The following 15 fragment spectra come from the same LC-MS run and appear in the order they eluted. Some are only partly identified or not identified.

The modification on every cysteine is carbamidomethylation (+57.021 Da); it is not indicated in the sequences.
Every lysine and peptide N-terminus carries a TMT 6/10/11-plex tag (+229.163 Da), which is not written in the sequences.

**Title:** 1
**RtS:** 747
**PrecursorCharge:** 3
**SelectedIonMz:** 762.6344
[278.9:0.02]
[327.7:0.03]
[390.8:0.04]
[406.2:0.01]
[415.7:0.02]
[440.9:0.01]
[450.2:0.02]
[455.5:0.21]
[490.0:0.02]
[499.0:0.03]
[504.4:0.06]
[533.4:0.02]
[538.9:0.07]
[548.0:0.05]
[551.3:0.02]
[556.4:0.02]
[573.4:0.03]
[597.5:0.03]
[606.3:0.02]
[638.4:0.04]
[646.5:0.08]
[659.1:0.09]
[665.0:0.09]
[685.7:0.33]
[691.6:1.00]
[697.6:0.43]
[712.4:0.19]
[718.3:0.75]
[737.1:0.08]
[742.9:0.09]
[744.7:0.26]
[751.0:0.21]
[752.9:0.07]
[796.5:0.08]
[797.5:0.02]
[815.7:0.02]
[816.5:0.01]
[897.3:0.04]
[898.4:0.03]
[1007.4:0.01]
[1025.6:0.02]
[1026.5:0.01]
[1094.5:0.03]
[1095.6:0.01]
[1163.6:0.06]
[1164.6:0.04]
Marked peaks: y6 at 638.4, y8 +GT at 796.5, y9 +T at 897.3, y10 +Q at 1025.6, b3++ +S(ph)RT at 327.7, b3-H3PO4 at 556.4, b5-H3PO4++ at 390.8, b7-H3PO4++ at 499.0, b8-H3PO4 at 1163.6, b9-H3PO4++ at 646.5, b6-H3PO4++ or b2-H3PO4 at 455.5, y8 isotope at 797.5, y9 isotope at 898.4, y10 isotope at 1026.5, b8-H3PO4 isotope at 1164.6
Call: S(ph)RTGS(ph)ESS(ph)QTGTSTTSSR
Confidence: less likely
Not ruled out: SRT(ph)GS(ph)ESS(ph)QTGTSTTSSR, less likely; SRT(ph)GS(ph)ES(ph)SQTGTSTTSSR, less likely
These differ only in where the modification sits.

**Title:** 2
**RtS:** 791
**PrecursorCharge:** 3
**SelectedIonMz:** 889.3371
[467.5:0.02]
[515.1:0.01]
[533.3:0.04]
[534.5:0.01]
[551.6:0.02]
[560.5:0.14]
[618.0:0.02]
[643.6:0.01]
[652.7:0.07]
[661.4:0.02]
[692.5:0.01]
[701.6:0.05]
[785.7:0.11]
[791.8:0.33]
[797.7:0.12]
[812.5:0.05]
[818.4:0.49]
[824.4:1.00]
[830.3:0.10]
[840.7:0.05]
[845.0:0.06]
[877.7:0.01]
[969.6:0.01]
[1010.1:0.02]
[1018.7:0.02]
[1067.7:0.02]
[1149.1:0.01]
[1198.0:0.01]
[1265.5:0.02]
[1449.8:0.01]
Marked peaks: y5 at 533.3, y10++ at 560.5, b4-H2O at 830.3, b13-H3PO4++ at 818.4, b16-H3PO4++ at 1018.7, y5 isotope at 534.5
Call: RQS(ph)S(ph)SS(ph)AGDSDGEREDSAAER
Confidence: less likely
Not ruled out: RQS(ph)SS(ph)S(ph)AGDSDGEREDSAAER, less likely; RQS(ph)S(ph)S(ph)SAGDSDGEREDSAAER, less likely; RQSS(ph)S(ph)S(ph)AGDSDGEREDSAAER, less likely
These differ only in where the modification sits.

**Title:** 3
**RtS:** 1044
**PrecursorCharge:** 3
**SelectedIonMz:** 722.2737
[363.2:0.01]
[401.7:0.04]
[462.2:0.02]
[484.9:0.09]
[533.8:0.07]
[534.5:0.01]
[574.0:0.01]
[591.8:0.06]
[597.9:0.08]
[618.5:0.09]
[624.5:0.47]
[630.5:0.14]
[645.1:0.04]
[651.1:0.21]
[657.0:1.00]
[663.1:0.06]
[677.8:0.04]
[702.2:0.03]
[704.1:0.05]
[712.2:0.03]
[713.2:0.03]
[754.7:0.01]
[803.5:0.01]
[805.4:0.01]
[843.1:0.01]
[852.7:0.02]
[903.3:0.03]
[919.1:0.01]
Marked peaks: y4 at 462.2, y5 +R at 618.5, y7++ +PS at 401.7, y9++ +PS(ph) at 533.8, y12++ +SSS(ph) at 704.1, y9-H3PO4++ at 484.9, b14-H3PO4++ at 903.3
Call: S(ph)HS(ph)GSSS(ph)PS(ph)PSRVTSR
Confidence: less likely
Not ruled out: S(ph)HSGS(ph)SS(ph)PS(ph)PSRVTSR, less likely; S(ph)HSGSS(ph)S(ph)PS(ph)PSRVTSR, less likely; SHS(ph)GS(ph)SS(ph)PS(ph)PSRVTSR, less likely
These differ only in where the modification sits.

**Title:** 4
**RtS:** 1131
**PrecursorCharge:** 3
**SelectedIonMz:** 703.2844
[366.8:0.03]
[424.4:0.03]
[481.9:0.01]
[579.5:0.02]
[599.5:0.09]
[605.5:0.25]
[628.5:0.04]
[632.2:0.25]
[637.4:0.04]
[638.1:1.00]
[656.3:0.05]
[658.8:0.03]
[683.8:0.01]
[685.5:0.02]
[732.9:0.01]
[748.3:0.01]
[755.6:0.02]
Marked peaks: y4++ at 366.8, y5++ +D at 424.4, y8-H3PO4++ at 599.5, y9-H3PO4++ at 628.5
Call: TS(ph)QEGS(ph)S(ph)DDAERK
Confidence: less likely
Not ruled out: T(ph)S(ph)QEGSS(ph)DDAERK, less likely; T(ph)SQEGS(ph)S(ph)DDAERK, less likely; T(ph)S(ph)QEGS(ph)SDDAERK, less likely
These differ only in where the modification sits.

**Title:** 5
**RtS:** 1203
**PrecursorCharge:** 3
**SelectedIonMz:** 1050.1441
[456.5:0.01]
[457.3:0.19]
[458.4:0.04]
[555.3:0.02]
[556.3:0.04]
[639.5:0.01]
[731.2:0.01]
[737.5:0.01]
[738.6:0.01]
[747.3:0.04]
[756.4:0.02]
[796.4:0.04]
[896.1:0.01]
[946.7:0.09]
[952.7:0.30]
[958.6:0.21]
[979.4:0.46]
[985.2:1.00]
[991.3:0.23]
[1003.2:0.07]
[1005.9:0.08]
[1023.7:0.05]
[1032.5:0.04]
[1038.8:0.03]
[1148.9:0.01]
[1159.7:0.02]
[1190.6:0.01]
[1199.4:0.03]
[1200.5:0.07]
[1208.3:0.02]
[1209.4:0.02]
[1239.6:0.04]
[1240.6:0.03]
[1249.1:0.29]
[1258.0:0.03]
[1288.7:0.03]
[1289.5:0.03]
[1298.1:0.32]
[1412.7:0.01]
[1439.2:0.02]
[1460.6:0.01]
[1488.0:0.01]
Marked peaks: nothing assigned
Call: no peptide assigned

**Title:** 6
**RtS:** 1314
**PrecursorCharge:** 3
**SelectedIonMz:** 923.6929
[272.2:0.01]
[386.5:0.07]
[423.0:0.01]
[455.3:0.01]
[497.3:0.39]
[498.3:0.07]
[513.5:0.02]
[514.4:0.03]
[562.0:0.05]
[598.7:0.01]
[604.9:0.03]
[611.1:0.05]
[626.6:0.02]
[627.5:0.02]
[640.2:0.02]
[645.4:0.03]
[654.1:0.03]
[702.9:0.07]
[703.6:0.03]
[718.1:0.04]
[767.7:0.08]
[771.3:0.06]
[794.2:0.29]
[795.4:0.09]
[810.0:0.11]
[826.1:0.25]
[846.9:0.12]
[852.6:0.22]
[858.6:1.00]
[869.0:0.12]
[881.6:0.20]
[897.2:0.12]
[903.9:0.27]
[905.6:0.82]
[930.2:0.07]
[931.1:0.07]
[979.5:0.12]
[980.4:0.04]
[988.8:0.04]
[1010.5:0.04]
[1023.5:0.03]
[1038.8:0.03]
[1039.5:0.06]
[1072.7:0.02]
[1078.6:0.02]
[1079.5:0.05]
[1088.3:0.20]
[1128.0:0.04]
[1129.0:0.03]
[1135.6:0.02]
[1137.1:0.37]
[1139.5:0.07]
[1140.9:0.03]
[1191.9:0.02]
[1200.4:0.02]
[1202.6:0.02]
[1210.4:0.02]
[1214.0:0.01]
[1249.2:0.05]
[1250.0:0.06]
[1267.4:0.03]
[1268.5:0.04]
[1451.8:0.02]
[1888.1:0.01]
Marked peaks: y5 at 497.3, y8 +PAE at 794.2, y9 +S at 881.6, y10 +E at 1010.5, y11 +E at 1139.5, y12 +A at 1210.4, y13 +G at 1267.4, b2 +QR at 514.4, b18++ at 1137.1, y21-H3PO4++ at 1079.5, b9-H3PO4++ at 645.4, b10-H3PO4++ at 702.9, b15-H2O++ at 979.5, b17-H3PO4++ at 1023.5, b18-H2O++ at 1128.0, b21-H3PO4++ at 1200.4, b7-NH3 or b18-H3PO4++ at 1088.3, y5 isotope at 498.3, y8 isotope at 795.4
Call: QRAADS(ph)S(ph)DS(ph)DGAEESPAEPGAPR
Confidence: highly likely
Not ruled out: none close
Mods: phosphorylation on S6, phosphorylation on S7 and phosphorylation on S9
Calculated monoisotopic mass: 2768.0568 Da
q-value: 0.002

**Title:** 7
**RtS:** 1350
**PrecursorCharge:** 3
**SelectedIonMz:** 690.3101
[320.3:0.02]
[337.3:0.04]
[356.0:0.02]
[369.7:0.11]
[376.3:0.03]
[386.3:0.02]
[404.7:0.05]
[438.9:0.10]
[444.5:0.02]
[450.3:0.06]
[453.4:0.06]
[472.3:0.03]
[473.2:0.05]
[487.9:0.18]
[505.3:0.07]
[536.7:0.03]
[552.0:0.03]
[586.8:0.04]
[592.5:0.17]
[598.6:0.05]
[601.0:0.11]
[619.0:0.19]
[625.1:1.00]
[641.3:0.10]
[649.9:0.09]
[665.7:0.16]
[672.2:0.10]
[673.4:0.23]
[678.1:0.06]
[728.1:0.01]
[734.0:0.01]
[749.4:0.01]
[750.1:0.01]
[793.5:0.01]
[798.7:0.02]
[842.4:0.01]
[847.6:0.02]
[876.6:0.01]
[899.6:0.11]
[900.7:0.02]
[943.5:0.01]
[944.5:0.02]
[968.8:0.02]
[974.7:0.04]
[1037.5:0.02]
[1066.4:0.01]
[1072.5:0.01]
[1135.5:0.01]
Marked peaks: y1 +K at 376.3, y2 +E at 505.3, y4 +PA at 673.4, y4++ at 337.3, y6 +PE at 899.6, y6++ at 450.3, b2 +RS at 473.2, b12++ at 847.6, y8-H3PO4 at 1135.5, b4-H3PO4++ at 320.3, b6-H3PO4++ at 453.4, b7-H3PO4 at 1072.5, b7-H3PO4++ at 536.7, b8-H2O++ at 625.1, b9-H3PO4++ at 649.9, y6 isotope at 900.7
Call: RSPS(ph)VS(ph)S(ph)PEPAEK
Confidence: more likely than not
Not ruled out: RS(ph)PSVS(ph)S(ph)PEPAEK, less likely
These differ only in where the modification sits.

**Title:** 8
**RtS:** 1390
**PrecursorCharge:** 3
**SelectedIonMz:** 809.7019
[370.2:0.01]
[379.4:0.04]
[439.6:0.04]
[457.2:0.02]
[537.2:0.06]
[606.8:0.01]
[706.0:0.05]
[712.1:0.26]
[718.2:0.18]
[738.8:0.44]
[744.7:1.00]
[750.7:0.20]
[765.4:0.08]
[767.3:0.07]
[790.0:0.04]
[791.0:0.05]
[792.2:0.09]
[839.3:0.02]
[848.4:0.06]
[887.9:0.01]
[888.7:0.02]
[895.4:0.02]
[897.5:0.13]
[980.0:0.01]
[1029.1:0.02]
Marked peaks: y4++ at 379.4, y11++ at 767.3, b5 at 895.4, y6-H3PO4++ at 457.2, b2-H3PO4 at 370.2, b3-H3PO4 at 537.2, y11-H3PO4++ or y10++ at 718.2
Call: S(ph)AS(ph)PYPSHSLSS(ph)PQRK
Confidence: about even
Not ruled out: S(ph)AS(ph)PYPSHSLS(ph)SPQRK, less likely; S(ph)AS(ph)PYPSHS(ph)LSSPQRK, less likely
These differ only in where the modification sits.

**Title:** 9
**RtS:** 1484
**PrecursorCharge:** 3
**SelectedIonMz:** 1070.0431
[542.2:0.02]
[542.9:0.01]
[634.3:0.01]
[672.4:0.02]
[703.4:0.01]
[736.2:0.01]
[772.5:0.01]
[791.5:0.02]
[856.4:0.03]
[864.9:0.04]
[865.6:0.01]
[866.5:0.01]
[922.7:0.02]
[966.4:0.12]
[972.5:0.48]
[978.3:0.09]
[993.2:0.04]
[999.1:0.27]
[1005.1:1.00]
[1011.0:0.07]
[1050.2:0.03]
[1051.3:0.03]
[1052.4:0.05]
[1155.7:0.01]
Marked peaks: y14++ at 864.9, y15++ +D at 922.7, b14++ at 999.1
Call: AFGES(ph)S(ph)T(ph)ESDEEEEEGCGHTHCVR
Confidence: less likely
Not ruled out: AFGES(ph)S(ph)TES(ph)DEEEEEGCGHTHCVR, less likely; AFGES(ph)ST(ph)ES(ph)DEEEEEGCGHTHCVR, less likely; AFGESS(ph)T(ph)ES(ph)DEEEEEGCGHTHCVR, less likely
These differ only in where the modification sits.

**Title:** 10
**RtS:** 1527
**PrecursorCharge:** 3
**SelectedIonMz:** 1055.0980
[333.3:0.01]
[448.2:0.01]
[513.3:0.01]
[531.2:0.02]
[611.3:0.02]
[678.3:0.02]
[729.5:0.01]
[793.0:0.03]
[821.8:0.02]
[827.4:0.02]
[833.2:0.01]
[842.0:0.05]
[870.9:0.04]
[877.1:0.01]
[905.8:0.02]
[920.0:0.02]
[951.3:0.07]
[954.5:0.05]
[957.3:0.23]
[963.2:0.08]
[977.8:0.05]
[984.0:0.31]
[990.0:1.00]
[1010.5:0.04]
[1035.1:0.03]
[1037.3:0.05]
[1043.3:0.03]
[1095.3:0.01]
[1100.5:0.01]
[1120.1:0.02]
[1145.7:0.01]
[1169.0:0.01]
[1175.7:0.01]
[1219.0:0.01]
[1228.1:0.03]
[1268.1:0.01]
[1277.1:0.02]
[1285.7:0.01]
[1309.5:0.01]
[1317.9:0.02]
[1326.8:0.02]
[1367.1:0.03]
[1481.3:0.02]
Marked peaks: y14++ at 920.0, y15++ +Q at 984.0, b7 at 1043.3, b11++ at 842.0, b14++ +GPA at 954.5, y8-NH3 at 957.3, y21-H3PO4++ at 1228.1, b3-H3PO4 at 513.3, b11-H3PO4++ at 793.0, b12-H3PO4++ at 821.8, b14-H3PO4++ at 905.8, b21-H3PO4++ at 1367.1
Call: VS(ph)DSESEGPQKGPAS(ph)DS(ph)ETEDASR
Confidence: more likely than not
Not ruled out: VSDS(ph)ESEGPQKGPAS(ph)DS(ph)ETEDASR, less likely; VS(ph)DSESEGPQKGPAS(ph)DSET(ph)EDASR, less likely
These differ only in where the modification sits.

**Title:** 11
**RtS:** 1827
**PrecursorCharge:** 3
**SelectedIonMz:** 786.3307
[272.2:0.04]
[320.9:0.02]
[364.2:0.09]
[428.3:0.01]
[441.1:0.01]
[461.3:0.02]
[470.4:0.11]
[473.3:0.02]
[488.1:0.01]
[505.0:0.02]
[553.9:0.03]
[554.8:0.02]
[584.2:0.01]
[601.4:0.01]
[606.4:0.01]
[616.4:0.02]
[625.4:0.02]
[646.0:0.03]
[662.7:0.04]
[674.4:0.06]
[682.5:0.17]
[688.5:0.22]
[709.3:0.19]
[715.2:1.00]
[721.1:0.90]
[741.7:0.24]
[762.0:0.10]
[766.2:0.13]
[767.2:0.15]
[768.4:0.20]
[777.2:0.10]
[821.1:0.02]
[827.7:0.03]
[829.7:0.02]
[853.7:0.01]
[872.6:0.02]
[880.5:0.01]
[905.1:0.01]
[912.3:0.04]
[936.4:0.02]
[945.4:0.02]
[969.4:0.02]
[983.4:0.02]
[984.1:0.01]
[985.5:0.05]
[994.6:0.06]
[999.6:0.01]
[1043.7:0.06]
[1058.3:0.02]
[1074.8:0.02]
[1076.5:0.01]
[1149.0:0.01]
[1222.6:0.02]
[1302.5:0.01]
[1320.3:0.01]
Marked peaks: y2 +PR at 272.2, y6++ at 364.2, y8++ +PD at 470.4, y11++ +PSS(ph) at 646.0, y12++ +G at 674.4, b5-H3PO4 at 768.4, b7-H3PO4 at 912.3, b13-H3PO4++ at 767.2, b17-H3PO4++ at 994.6
Call: SS(ph)SQS(ph)GSGPSS(ph)PDSVLRPR
Confidence: less likely
Not ruled out: S(ph)SSQS(ph)GSGPSS(ph)PDSVLRPR, less likely; SSS(ph)QS(ph)GSGPSS(ph)PDSVLRPR, less likely; SS(ph)SQSGS(ph)GPSS(ph)PDSVLRPR, less likely
These differ only in where the modification sits.

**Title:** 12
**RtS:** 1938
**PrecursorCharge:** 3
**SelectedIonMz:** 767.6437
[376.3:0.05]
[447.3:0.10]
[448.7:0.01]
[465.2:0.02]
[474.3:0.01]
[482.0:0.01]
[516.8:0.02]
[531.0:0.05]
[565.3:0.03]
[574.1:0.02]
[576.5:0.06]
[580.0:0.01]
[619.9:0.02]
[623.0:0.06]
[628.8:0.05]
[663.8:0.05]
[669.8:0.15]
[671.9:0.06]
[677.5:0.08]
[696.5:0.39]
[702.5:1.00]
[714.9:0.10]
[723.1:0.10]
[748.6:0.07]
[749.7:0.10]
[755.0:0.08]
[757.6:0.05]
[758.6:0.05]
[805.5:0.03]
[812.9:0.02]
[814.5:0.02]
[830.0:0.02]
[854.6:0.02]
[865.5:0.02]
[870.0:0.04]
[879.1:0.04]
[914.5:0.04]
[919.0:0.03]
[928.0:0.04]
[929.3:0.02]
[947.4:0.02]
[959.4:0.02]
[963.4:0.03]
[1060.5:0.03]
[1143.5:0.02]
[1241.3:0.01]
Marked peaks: y1 +K at 376.3, y2 +A at 447.3, y3 +E at 576.5, y4 +T at 677.5, y6 +S(ph)D at 959.4, b5 at 947.4, b6 +L at 1060.5, b6++ at 531.0, b8++ +S(ph)D at 671.9, b9++ +S(ph) at 755.0, b10++ +D at 812.9, b12++ +TE at 928.0, b13++ +A at 963.4, y8-H3PO4 at 1143.5, y9-H3PO4++ at 628.8, b5-H2O at 929.3, b7-H3PO4++ at 565.3, b8-H3PO4++ at 623.0, b11-H3PO4++ at 814.5, b12-H3PO4++ at 879.1, b12-H2O++ at 919.0, b13-H3PO4++ at 914.5
Call: YS(ph)HSYLS(ph)DS(ph)DTEAK
Confidence: about even
Not ruled out: YSHS(ph)YLS(ph)DS(ph)DTEAK, less likely; Y(ph)SHSYLS(ph)DS(ph)DTEAK, less likely; YS(ph)HSYLS(ph)DSDT(ph)EAK, less likely
These differ only in where the modification sits.

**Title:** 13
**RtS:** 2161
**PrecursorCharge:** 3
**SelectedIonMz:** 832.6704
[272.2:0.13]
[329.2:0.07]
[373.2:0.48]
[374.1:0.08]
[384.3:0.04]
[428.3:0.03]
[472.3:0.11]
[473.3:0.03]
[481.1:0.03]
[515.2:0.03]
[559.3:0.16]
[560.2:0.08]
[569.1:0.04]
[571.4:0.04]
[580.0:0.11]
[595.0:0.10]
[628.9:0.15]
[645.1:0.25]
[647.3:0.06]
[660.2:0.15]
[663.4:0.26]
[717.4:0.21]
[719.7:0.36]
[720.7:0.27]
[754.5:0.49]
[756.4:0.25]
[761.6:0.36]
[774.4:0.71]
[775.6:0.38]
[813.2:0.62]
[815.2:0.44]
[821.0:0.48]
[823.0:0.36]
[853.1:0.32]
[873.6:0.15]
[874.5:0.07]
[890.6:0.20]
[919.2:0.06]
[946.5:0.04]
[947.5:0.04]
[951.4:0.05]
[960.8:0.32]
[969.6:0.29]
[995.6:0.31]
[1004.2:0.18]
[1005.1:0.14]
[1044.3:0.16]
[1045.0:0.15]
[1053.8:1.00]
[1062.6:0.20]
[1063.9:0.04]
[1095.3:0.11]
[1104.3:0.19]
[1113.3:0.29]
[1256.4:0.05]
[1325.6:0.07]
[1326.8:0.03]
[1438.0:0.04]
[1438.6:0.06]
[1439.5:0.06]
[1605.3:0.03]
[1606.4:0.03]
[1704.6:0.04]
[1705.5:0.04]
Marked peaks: y2 +PR at 272.2, y3 +T at 373.2, y4 +V at 472.3, y5 +S at 559.3, y6 +T at 660.2, y7 +G at 717.4, y8 +G at 774.4, y9 +V at 873.6, y10++ +S at 481.1, b8 at 1256.4, b8++ at 628.9, b13++ at 890.6, b14++ +G at 919.2, b15++ +T at 969.6, b17++ +SV at 1062.6, b18++ +T at 1113.3, y8-H2O at 756.4, b3-H2O at 647.3, b8-H3PO4++ at 580.0, b9-H3PO4 at 1325.6, b9-H3PO4++ at 663.4, b10-H3PO4 at 1438.6, b10-H3PO4++ at 719.7, b12-H2O at 1704.6, b12-H3PO4++ at 813.2, b12-H2O++ at 853.1, b16-H2O++ at 1004.2, b18-H3PO4++ at 1063.9, y10 or b15-H2O++ at 960.8, b18-H2O++ or b18-NH3++ at 1104.3, y3 isotope at 374.1, y4 isotope at 473.3, y8 isotope at 775.6, y9 isotope at 874.5, b10-H3PO4 isotope at 1439.5
Call: T(ph)S(ph)STCSNES(ph)LSVGGTSVTPR
Confidence: less likely
Not ruled out: T(ph)SS(ph)TCSNES(ph)LSVGGTSVTPR, less likely; T(ph)SSTCS(ph)NES(ph)LSVGGTSVTPR, less likely; TS(ph)STCS(ph)NES(ph)LSVGGTSVTPR, less likely
These differ only in where the modification sits.

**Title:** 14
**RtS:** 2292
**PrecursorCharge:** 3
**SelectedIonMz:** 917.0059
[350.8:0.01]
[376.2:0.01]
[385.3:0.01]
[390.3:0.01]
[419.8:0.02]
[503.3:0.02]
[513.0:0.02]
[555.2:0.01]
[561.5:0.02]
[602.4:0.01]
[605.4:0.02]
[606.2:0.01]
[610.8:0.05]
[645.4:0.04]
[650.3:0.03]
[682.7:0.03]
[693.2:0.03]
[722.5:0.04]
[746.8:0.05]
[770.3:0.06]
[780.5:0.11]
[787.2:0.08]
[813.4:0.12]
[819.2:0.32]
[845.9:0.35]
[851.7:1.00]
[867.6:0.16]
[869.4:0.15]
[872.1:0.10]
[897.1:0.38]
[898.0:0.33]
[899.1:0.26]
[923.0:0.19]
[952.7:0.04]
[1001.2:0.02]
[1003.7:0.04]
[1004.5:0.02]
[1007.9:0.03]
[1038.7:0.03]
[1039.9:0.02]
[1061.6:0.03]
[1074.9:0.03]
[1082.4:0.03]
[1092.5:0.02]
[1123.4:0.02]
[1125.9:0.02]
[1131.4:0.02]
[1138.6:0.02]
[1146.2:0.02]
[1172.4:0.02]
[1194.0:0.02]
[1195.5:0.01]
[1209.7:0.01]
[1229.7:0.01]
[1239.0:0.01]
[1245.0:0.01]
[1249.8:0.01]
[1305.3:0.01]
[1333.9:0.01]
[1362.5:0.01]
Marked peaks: y4 at 503.3, y5 +F at 650.3, y8 +S(ph)DE at 1061.6, y11 +GDE at 1362.5, y17++ at 1082.4, b5 at 867.6, b8++ +S(ph)GE at 610.8, b11++ +S(ph)GD at 780.5, y9-H3PO4 at 1092.5, y9-H2O at 1172.4, b9-H3PO4++ at 645.4, b15-H3PO4++ at 1001.2, b16-H3PO4++ at 1074.9, b17-H3PO4++ at 1131.4
Call: SRINS(ph)S(ph)GES(ph)GDES(ph)DEFLQSR
Confidence: more likely than not
Not ruled out: S(ph)RINSS(ph)GES(ph)GDES(ph)DEFLQSR, less likely
These differ only in where the modification sits.

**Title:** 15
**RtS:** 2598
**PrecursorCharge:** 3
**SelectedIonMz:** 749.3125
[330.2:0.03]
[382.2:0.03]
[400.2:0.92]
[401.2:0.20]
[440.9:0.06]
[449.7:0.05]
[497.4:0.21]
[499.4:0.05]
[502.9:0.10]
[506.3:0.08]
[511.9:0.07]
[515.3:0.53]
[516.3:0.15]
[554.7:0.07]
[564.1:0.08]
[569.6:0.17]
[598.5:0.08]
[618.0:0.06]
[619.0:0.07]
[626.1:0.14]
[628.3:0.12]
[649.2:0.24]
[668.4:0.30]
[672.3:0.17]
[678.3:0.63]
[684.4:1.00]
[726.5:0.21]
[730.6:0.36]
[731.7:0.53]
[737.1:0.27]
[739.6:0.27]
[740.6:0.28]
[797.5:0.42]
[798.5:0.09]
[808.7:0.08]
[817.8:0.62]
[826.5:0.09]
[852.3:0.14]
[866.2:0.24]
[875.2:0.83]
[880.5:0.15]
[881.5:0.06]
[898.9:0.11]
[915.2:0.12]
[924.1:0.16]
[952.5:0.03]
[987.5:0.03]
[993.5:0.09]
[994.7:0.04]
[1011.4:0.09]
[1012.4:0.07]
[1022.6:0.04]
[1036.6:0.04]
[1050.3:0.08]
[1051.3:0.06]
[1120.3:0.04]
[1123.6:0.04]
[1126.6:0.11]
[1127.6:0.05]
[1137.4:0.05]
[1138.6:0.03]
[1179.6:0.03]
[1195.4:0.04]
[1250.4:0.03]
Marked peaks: y3 +PQR at 400.2, y4 +D at 515.3, y5 +L at 628.3, y7 +GS(ph) at 852.3, y9 +S(ph)T at 1120.3, b4 at 668.4, b5 +E at 797.5, b7 +TL at 1011.4, b7++ at 506.3, b8 +D at 1126.6, b8++ at 564.1, b11++ +S(ph)TG at 726.5, b13++ +S(ph)L at 866.2, b14++ +D at 924.1, b16++ +PQ at 1036.6, y3-H2O at 382.2, y9-H3PO4 at 1022.6, y9-H3PO4++ at 511.9, y10-H3PO4 at 1137.4, y11-H3PO4++ at 626.1, b3-H3PO4 at 499.4, b6-H2O at 880.5, b7-H2O at 993.5, b8-H2O++ at 554.7, b9-H3PO4++ at 598.5, b10-H3PO4++ at 649.2, b13-H3PO4++ at 817.8, b14-H3PO4++ at 875.2, b14-H2O++ at 915.2, b16-H3PO4++ at 987.5, y3 isotope at 401.2, y4 isotope at 516.3, b5 isotope at 798.5, b6-H2O isotope at 881.5, b7-H2O isotope at 994.7, b7 isotope at 1012.4, b8 isotope at 1127.6, y10-H3PO4 isotope at 1138.6
Call: SS(ph)LAETLDS(ph)TGS(ph)LDPQR
Confidence: about even
Not ruled out: S(ph)SLAETLDS(ph)TGS(ph)LDPQR, less likely; SS(ph)LAETLDST(ph)GS(ph)LDPQR, less likely
These differ only in where the modification sits.

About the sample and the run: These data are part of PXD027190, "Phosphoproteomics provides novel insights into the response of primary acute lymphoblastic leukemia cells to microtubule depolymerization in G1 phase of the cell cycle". Sample species: Homo sapiens. Experimental condition: strain: ALL-5 primary acute lymphoblastic leukemia cells; material: cells (G1 phase, elutriated); health: acute lymphoblastic leukemia; medium: Iscove's Modified Dulbecco's Medium with supplements; extract: phosphopeptide enriched (TiO2 and Fe-NTA). Enzyme used for proteolysis: trypsin. The spectra were recorded on Orbitrap Fusion Lumos. The fragment scans are low resolution (about ±0.5 m/z).